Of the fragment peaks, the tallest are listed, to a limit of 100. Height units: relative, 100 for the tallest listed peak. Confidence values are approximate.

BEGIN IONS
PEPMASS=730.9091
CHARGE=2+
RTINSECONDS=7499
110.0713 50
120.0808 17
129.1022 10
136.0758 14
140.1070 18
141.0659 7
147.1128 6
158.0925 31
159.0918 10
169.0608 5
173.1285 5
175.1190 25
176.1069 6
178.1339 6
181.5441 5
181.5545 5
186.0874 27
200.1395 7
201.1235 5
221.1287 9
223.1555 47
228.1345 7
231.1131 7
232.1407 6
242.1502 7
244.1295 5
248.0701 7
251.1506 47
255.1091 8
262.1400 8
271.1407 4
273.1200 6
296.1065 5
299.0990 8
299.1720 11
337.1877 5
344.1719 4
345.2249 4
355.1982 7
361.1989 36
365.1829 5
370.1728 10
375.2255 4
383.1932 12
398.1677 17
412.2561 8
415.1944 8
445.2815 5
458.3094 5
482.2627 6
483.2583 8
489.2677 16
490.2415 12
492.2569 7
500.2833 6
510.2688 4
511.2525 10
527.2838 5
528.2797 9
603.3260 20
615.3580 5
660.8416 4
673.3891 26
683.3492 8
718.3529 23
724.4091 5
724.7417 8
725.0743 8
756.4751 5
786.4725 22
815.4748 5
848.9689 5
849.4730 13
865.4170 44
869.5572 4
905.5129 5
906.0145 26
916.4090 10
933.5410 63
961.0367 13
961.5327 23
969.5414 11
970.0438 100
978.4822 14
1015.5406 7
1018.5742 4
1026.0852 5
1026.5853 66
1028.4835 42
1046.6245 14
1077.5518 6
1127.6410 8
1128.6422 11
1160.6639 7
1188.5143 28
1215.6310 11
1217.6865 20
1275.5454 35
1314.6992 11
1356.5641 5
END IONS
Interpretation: SGVGNIFIK[+56.0262]NLDK - good, 90%
Mods: propionylation on K9
Mass error: +0.1 ppm
Intensity explained: 20%
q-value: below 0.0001
Observed mass: 1459.804 Da
Residues whose order the peaks leave open: S1-V3
Labelled peaks:
mz,ion
147.1128,y(1)
262.1400,y(2)
375.2255,y(3)
489.2677,y(4)
673.3891,y(5)
786.4725,y(6)
933.5410,y(7)
1046.6245,y(8)
1160.6639,y(9)
1217.6865,y(10)
244.1295,b(3)
415.1944,b(5)
528.2797,b(6)
1314.6992,b(12)
129.1022,y(1)-H2O
398.1677,b(5)-NH3
510.2688,b(6)-H2O
511.2525,b(6)-NH3
500.2833,a(6)
120.0808,F immonium

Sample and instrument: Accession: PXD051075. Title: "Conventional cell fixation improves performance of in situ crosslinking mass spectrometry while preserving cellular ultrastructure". The study covers Escherichia coli and Homo sapiens. Experimental condition: strain: A549; material: cells; treatment: no fixation; dose: 1 mM labeling reagent; time: 30 min labeling; medium: Ham's F-12K with 10% FBS. Peptides were generated by digestion with trypsin. Setup: Orbitrap Eclipse, HCD.